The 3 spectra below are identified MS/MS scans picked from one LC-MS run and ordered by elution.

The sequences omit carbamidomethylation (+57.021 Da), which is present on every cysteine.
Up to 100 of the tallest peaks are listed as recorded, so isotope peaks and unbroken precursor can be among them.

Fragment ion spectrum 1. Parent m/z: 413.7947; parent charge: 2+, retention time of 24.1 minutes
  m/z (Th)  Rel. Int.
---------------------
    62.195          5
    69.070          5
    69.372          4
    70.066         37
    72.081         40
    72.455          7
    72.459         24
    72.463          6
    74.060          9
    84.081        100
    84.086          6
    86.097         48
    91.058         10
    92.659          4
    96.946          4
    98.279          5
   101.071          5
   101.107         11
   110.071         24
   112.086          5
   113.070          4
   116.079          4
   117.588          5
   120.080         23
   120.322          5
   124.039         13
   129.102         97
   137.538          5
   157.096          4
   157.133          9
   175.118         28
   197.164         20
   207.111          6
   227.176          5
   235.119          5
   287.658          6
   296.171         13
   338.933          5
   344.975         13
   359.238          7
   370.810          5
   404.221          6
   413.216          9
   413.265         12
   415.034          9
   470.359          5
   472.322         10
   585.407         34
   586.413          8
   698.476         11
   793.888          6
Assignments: 175.118 = y1+ +R, 359.238 = y3+ +LA, 472.322 = y4+ +I, 585.407 = y5+ +I, 101.107 = a1+, 84.081 = imm. K-NH3, 86.097 = imm. L/I, 112.086 = imm. R-NH3, 586.413 = y5+ iso1
Proposed sequence: KIIILAR
Chance of being right: 98%
Close rivals: none close
Calculated mass: 825.5800 Da
Backbone bonds with an ion: 4 of 6

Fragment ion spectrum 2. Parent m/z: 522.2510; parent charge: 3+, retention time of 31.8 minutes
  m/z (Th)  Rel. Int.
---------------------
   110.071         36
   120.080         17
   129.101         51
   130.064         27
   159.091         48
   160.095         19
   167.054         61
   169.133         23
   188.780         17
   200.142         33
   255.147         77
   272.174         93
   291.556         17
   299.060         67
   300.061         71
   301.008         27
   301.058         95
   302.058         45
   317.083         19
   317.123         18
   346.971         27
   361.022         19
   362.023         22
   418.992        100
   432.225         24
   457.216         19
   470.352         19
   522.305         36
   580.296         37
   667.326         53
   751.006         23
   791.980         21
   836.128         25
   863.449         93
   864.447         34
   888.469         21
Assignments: 272.174 = y2+ +PR, 580.296 = y5+ +GHN, 667.326 = y6+ +S, 863.449 = y8+ +PV, 432.225 = y8++, 255.147 = y2-NH3+, 110.071 = imm. H, 159.091 = imm. W, 864.447 = y8+ iso1
Proposed sequence: WLAGGGCPVSGHNPR
Chance of being right: 90%
Close rivals: none close
Calculated mass: 1563.7365 Da
Backbone bonds with an ion: 4 of 14

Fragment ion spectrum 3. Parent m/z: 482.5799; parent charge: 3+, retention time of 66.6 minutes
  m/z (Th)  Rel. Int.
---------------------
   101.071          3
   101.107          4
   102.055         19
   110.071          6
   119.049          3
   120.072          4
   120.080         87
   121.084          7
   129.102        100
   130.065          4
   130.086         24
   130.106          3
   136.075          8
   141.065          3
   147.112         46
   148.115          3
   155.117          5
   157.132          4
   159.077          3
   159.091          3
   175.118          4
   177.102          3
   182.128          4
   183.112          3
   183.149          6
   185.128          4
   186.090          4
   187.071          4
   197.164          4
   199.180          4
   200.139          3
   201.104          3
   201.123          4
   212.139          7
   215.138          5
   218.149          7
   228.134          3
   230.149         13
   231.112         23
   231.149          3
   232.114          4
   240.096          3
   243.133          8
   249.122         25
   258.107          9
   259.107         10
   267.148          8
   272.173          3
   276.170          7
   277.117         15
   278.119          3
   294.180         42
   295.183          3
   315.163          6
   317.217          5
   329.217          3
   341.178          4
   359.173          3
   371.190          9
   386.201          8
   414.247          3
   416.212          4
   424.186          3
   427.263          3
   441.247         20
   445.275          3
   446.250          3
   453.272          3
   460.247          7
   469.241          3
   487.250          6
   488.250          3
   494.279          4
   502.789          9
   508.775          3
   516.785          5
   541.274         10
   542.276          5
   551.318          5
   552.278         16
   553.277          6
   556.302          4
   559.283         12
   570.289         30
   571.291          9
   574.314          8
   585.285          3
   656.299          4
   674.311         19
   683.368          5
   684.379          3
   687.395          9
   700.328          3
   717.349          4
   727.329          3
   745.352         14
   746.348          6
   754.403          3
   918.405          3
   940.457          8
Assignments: 147.112 = y1+ +K, 294.180 = y2+ +F, 441.247 = y3+ +F, 570.289 = y4+ +E, 683.368 = y5+ +I, 754.403 = y6+ +A, 277.117 = b2+ +EF, 129.102 = y1-H2O+, 130.086 = y1-NH3+, 276.170 = y2-H2O+, 552.278 = y4-H2O+, 259.107 = b2-H2O+, 559.283 = b5-H2O+, 674.311 = b6-H2O+, 745.352 = b7-H2O+, 102.055 = a1+, 249.122 = a2+, 157.132 = int AI-CO, 159.077 = int AD-CO, 185.128 = int AI, 187.071 = int AD, 200.139 = int KA, 212.139 = int TK-H2O, 215.138 = int IE-CO, 230.149 = int TK, 243.133 = int IE, 258.107 = int ADA, 315.163 = int KAD, 371.190 = int ADAI, 386.201 = int KADA, 416.212 = int TKAD, 424.186 = int EFF, 101.107 = imm. K, 120.080 = imm. F, 121.084 = imm. F iso1, 130.106 = y1-H2O+ iso1, 148.115 = y1+ iso1, 278.119 = b2+ iso1, 295.183 = y2+ iso1, 553.277 = y4-H2O+ iso1, 571.291 = y4+ iso1
Proposed sequence: EFTKADAIEFFK
Chance of being right: 99%
Close rivals: none close
Calculated mass: 1444.7238 Da
Backbone bonds with an ion: 7 of 11
Apparently also in the isolation window: KISSM[+15.9949]KDLLPILEQVAK, charge 4, m/z 483.03; its peaks: 218.149 = y2+, 317.217 = y3+, 329.217 = b3+, 445.275 = y4+, 574.314 = y5+, 687.395 = y6+

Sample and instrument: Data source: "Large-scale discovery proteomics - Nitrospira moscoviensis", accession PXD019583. Derived from Nitrospira moscoviensis. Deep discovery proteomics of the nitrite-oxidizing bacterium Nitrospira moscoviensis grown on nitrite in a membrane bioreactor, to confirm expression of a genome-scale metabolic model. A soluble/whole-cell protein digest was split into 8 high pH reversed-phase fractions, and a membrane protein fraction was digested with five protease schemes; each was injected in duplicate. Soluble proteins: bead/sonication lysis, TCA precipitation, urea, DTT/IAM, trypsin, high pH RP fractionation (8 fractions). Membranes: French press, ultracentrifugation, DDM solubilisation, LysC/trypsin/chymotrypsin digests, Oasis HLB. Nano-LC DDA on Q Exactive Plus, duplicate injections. Conditions of this sample: run type: fraction series; strain: M-1; genome: NZ_CP011801.1; material: cells; medium: NOB mineral salts medium with nitrite; setting: membrane bioreactor, steady state; extract: soluble protein fraction, high pH reversed-phase fractionated; fraction: high pH fraction 6. Proteins were digested with trypsin.